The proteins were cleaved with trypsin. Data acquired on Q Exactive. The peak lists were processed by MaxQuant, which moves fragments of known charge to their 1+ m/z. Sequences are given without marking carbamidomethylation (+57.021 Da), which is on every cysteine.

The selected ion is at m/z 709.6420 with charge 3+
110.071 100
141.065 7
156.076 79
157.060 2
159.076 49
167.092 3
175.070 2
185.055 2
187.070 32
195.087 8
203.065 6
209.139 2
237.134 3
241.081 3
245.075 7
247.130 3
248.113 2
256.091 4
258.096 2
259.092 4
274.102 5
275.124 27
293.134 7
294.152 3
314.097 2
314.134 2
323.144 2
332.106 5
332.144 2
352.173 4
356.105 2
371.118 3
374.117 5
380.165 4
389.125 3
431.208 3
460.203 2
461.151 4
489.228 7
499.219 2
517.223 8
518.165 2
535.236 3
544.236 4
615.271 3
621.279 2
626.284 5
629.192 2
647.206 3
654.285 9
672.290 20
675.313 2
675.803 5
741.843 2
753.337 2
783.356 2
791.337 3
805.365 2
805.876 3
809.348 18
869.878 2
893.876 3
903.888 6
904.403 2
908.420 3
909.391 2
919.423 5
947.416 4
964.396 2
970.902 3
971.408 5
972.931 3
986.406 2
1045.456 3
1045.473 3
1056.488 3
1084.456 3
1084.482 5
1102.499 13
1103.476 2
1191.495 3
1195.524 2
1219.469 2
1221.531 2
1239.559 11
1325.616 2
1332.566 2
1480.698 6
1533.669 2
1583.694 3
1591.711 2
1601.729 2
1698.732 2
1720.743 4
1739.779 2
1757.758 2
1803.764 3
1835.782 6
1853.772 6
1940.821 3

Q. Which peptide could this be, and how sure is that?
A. DASDEELQHGHVHGAGGHHH, probability 99%

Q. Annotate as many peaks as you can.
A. 110.07 immonium H, 156.08 y1, 159.08 a2, 167.09 internal HG-CO, 175.07 internal SD-CO, 185.06 internal SD-H2O, 187.07 b2, 195.09 internal HG, 203.07 internal SD, 209.14 internal HV-CO, 237.13 internal HV, 241.08 internal EE-H2O, 245.08 internal DE, 256.09 b3-H2O, 259.09 internal EE, 274.10 b3, 275.12 y2-H2O, 293.13 y2, 294.15 internal GHV, 314.10 internal SDE-H2O, 323.14 internal QHG, 332.11 internal SDE, 332.14 internal HGH, 356.11 internal DEE-H2O, 371.12 b4-H2O, 374.12 internal DEE, 389.13 b4, 460.20 internal QHGH, 461.15 internal SDEE, 518.17 b5, 544.24 y5, 615.27 y6, 629.19 b6-H2O, 647.21 b6, 672.29 y7, 675.80 y13-NH3++, 805.37 y15++, 809.35 y8, 908.42 y9, 909.39 b18-NH3++, 986.41 b19++, 1045.47 y10, 1102.50 y11, 1239.56 y12, 1480.70 y14, 1583.69 b15, 1591.71 y15-H2O, 1720.74 y16-H2O, 1835.78 y17-H2O, 1940.82 y18

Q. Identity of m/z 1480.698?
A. m/z 1480.698: y14, the last 14 residues (LQHGHVHGAGGHHH), charge 1+.